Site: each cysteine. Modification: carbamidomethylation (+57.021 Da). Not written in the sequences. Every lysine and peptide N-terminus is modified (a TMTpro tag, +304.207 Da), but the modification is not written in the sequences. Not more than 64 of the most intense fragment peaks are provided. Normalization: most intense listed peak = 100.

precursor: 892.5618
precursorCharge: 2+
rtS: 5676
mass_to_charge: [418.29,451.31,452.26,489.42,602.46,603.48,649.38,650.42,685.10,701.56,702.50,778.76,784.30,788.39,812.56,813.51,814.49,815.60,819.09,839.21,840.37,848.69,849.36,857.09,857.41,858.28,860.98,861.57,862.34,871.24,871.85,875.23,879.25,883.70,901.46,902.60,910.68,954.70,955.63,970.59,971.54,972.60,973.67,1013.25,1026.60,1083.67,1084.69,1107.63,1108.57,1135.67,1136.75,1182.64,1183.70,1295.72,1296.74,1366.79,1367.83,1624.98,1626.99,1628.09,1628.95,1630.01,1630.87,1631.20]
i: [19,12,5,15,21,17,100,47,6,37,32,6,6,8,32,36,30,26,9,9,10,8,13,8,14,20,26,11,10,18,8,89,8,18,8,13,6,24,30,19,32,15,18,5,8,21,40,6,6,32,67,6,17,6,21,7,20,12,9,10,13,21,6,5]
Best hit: LALVLSAYPTK
Conf.: weak, 50%
Runners-up: IALVLSAYPTK [weak, 50%]
Peak assignments, assuming the first: 418.29 [b1], 451.31 [y1], 489.42 [b2], 602.46 [b3], 649.38 [y3], 650.42 [y3 13C], 701.56 [b4], 812.56 [y4], 954.70 [b7-H2O], 970.59 [y6], 1083.67 [y7], 1135.67 [b8], 1182.64 [y8], 1295.72 [y9], 1366.79 [y10]

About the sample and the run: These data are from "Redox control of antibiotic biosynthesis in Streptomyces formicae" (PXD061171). The biological material was derived from Streptomyces formicae. Sample conditions: material: whole-cell biomass; medium: SFM agar; time: 5 days growth. The enzyme used for digestion was trypsin. Instrument: Orbitrap Eclipse (fragmentation by CID). The fragment scans are low resolution (about ±0.5 m/z).